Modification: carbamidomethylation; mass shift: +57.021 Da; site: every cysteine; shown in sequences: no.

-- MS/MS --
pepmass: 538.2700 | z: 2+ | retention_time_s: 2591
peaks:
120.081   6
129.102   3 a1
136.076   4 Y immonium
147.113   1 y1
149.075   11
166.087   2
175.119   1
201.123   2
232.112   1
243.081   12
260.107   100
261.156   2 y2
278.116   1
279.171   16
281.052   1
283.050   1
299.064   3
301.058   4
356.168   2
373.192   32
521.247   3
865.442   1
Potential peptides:
1. [Carbamyl]-LMNHYINK (confidence 90%)
Modifications: carbamylation on the N-terminus; Molecular formula: C47H74N14O13S; Precursor error: -2.4 ppm; Protein match: Protein Z-dependent protease inhibitor (SERPINA10, Q9UK55); Order not shown by the fragments: L1-I6

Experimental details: Derived from Homo sapiens. The peptides result from digestion with trypsin. The peptide ions were fragmented by HCD.